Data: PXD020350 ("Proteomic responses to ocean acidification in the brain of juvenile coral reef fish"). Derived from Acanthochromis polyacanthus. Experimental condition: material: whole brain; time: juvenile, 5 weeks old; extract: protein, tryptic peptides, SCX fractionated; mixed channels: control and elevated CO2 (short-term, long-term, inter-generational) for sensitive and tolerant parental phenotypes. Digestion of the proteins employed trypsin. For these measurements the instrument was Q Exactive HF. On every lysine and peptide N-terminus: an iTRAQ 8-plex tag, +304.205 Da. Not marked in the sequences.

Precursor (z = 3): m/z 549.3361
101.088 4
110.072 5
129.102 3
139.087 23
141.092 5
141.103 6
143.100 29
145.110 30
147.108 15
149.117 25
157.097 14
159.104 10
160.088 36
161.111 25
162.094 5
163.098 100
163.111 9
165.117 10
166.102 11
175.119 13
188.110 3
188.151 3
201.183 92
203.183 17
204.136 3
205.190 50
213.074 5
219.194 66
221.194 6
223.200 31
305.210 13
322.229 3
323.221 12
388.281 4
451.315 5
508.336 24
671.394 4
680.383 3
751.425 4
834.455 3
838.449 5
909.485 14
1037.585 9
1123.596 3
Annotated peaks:
mz,ion
451.315,y1+ +K
508.336,y2+ +G
680.383,y4+ +GD
751.425,y5+ +A
838.449,y6+ +S
909.485,y7+ +A
305.210,intact tag
Candidate peptides:
* KASAGDGK (confidence 90%)
Chemical formula: C50[13C]21H124N19[15N]3O21
Calculated mass: 1644.9927 Da
Bond coverage: 6 of 7
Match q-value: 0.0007
From protein: Myelin basic protein (A0A3Q1EK22)
Protein's organism: Acanthochromis polyacanthus
Neutral mass: 1644.986 Da
Order not shown by the fragments: G5-D6